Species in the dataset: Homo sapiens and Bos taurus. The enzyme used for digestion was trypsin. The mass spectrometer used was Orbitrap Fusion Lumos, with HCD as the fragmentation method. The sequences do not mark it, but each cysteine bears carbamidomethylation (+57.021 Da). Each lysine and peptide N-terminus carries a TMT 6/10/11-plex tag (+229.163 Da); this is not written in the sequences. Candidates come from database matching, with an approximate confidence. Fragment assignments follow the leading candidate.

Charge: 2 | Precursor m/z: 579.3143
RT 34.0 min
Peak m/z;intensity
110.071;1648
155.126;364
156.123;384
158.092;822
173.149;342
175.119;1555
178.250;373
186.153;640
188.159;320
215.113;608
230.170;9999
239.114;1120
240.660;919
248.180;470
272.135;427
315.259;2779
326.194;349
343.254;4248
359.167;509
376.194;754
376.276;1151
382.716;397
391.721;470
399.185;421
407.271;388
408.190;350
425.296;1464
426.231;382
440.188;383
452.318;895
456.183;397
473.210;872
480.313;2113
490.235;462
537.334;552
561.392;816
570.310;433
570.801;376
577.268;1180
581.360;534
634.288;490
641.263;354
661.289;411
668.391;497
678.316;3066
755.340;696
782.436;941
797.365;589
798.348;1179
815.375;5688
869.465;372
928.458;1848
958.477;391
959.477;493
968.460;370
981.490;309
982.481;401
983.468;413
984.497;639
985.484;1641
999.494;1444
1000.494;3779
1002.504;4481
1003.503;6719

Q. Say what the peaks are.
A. 110.071 is imm(H); 158.092 is y1-NH3; 175.119 is y1; 215.113 is y2-NH3; 230.170 is whole tag; 239.114 is internal HT; 272.135 is y3-NH3; 315.259 is a1; 343.254 is b1; 359.167 is y4-NH3; 376.194 is y4; 382.716 is b5-H2O^2; 391.721 is b5^2; 399.185 is y8-H2O^2; 408.190 is y8^2; 426.231 is b6-H2O^2; 440.188 is internal HTSN; 452.318 is a2; 473.210 is y5-NH3; 480.313 is b2; 490.235 is y5; 570.310 is precursor-H2O^2; 570.801 is precursor-NH3^2; 577.268 is y6; 581.360 is b3; 661.289 is y7-NH3; 668.391 is b4; 678.316 is y7; 782.436 is b5; 797.365 is y8-H2O; 798.348 is y8-NH3; 815.375 is y8; 869.465 is b6

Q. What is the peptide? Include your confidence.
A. LHTSNSGGR (confidence 99%)

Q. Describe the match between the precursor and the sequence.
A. Calculation gives m/z 579.3149, hence an error of -1.0 ppm.

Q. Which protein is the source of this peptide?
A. Marginal zone B- and B1-cell-specific protein (MZB1, Q8WU39, Homo sapiens), residues 71 to 79.